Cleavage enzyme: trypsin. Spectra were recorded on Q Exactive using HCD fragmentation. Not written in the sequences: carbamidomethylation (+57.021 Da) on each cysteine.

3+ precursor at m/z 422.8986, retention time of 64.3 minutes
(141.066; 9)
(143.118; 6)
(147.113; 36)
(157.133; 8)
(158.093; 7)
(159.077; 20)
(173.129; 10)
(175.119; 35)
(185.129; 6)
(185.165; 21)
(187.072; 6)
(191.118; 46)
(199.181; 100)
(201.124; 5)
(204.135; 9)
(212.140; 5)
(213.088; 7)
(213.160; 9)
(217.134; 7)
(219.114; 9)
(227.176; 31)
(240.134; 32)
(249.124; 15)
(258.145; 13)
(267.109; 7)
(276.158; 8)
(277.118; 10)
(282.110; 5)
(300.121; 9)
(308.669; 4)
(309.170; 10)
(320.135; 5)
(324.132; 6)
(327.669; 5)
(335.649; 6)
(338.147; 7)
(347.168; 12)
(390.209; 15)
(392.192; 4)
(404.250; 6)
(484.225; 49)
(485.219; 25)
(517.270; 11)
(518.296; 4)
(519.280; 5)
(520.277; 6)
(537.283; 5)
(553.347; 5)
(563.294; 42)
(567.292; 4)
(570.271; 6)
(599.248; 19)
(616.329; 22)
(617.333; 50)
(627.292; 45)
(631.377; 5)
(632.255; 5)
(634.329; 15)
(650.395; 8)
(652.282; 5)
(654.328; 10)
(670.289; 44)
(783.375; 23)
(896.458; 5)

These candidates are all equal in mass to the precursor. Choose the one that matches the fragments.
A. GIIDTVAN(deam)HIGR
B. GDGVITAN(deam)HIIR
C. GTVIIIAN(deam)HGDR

C; GTVIIIAN(deam)HGDR. Matching b and y ions: 1 for A, 1 for B and 11 for C.

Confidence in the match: 99%
Annotation: 175.119 is y1 | 347.168 is y3 | 484.225 is y4 | 599.248 is y5 | 670.289 is y6 | 335.649 is y6(2+) | 783.375 is y7 | 392.192 is y7(2+) | 896.458 is y8 | 159.077 is b2 | 258.145 is b3 | 158.093 is y1-NH3 | 652.282 is y6-H2O | 141.066 is b2-H2O | 240.134 is b3-H2O | 324.132 is int AN(deam)H